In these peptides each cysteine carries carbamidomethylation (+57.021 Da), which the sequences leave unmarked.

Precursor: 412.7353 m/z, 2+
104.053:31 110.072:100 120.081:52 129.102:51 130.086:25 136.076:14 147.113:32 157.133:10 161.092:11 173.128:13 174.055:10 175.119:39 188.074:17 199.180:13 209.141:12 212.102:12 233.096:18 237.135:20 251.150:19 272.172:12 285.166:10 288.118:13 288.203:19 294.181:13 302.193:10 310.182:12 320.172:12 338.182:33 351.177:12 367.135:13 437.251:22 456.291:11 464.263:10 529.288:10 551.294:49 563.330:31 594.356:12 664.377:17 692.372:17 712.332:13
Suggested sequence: SIHVNLAA - strong
PTMs: none; Molecular formula: C36H61N11O11; Precursor error: +1.0 ppm; Matched intensity: 33%; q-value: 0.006; Stretches of unproven order: S1-H3
Fragment ions: 110.072 -> Imm-H, 551.294 -> b5, 338.182 -> b3, 437.251 -> b4, 664.377 -> b6, 173.128 -> a2, 320.172 -> b3-H2O, 351.177 -> HVN internal, 161.092 -> y2, 464.263 -> IHVN internal

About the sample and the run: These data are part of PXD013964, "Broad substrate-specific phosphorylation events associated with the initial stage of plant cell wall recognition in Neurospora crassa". organism=Neurospora crassa. The sample: strain: FGSC 2489; genotype: wild type; medium: Vogel's salts, pre-grown on 2% sucrose; treatment: glucomannodextrins; dose: 2 mM; time: 2 minute. Protease: trypsin. The mass spectrometer used for acquisition was Q Exactive.